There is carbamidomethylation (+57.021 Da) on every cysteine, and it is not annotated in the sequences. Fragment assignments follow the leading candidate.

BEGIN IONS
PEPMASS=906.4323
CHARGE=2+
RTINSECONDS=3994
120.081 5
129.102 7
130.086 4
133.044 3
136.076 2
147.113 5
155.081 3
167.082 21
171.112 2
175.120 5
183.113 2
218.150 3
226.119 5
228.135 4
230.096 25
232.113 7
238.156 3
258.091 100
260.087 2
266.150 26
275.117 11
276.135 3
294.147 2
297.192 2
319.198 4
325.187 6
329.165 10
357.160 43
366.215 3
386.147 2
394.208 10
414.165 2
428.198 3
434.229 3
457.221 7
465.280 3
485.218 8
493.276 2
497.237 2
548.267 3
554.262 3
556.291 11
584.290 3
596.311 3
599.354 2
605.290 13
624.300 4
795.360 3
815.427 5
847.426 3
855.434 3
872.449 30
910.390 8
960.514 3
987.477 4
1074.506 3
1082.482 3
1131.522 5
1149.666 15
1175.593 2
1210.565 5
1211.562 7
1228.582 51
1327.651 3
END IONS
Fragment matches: y1 +K = 147.113, y2 +A = 218.150, y3 +T = 319.198, y4 +D = 434.229, y5 +N = 548.267, y6 +G = 605.290, y8 +PL = 815.427, y9 +G = 872.449, y10 +D = 987.477, y11 +S = 1074.506, y12 +G = 1131.522, y13 +P = 1228.582, y14 +V = 1327.651, b3 +AGV = 228.135, b4 +P = 325.187, b5 +C = 485.218, b6 +V = 584.290, y1-H2O = 129.102, y1-NH3 = 130.086, y13-H2O = 1210.565, y13-NH3 = 1211.562, a4 = 297.192, a5 = 457.221, a6 = 556.291, internal GSD = 260.087, internal VPC = 357.160, internal PGSDG = 414.165, internal PLGND = 497.237, immonium C(cam) = 133.044
Top candidate: AGVPCVPGSDGPLGNDTAK [secure]
Precursor mass error: -1.1 ppm | Cleavages seen: 15 of 18 | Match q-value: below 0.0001 | Taxon: Proteus mirabilis | Order taken from the database: A1-V3, P12-L13

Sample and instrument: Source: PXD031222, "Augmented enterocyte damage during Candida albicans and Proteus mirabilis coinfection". Species in the dataset: Candida albicans and Proteus mirabilis HI4320. Recorded for this sample: strain: HI4320; medium: KBM cell culture medium; treatment: none (unconditioned medium); time: 5 h. The proteins had been digested by trypsin. These spectra were measured on Q Exactive HF.